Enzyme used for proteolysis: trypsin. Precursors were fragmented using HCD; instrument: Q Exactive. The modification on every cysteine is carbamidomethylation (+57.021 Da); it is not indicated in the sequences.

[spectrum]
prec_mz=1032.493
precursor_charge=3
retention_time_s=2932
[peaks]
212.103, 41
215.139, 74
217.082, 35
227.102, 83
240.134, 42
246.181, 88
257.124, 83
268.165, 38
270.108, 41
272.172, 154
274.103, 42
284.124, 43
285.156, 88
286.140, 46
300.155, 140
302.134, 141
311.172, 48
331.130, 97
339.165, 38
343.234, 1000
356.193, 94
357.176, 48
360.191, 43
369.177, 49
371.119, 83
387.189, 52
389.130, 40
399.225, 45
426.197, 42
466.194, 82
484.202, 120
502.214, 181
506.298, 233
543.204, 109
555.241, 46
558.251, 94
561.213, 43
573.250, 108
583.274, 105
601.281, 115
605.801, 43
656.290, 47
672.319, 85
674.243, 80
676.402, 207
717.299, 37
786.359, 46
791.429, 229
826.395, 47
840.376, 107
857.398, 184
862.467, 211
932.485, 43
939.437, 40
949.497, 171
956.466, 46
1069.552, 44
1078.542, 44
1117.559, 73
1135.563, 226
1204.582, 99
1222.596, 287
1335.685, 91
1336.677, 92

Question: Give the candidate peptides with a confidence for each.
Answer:
1. AEVSDVANAVLDGTDATMLSGESAN(deam)GLYPVK (very high)

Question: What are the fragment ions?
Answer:
| m/z | ion |
|---|---|
| 246.181 | y2 |
| 343.234 | y3 |
| 506.298 | y4 |
| 676.402 | y6 |
| 791.429 | y7 |
| 862.467 | y8 |
| 949.497 | y9 |
| 1078.542 | y10 |
| 1135.563 | y11 |
| 1222.596 | y12 |
| 1335.685 | y13 |
| 300.155 | b3 |
| 387.189 | b4 |
| 502.214 | b5 |
| 601.281 | b6 |
| 672.319 | b7 |
| 786.359 | b8 |
| 857.398 | b9 |
| 956.466 | b10 |
| 1069.552 | b11 |
| 1117.559 | y11-H2O |
| 1204.582 | y12-H2O |
| 369.177 | b4-H2O |
| 484.202 | b5-H2O |
| 583.274 | b6-H2O |
| 840.376 | b9-NH3 |
| 939.437 | b10-NH3 |
| 217.082 | TD internal |
| 257.124 | ANA internal |
| 274.103 | DGT internal |
| 284.124 | VSD-H2O internal |
| 285.156 | VAN internal |
| 286.140 | DVA internal |
| 302.134 | VSD internal |
| 356.193 | VANA internal |
| 357.176 | AN(deam)GL internal |
| 360.191 | YPV internal |
| 389.130 | DGTD internal |
| 399.225 | AVLD internal |
| 1336.677 | y13+i |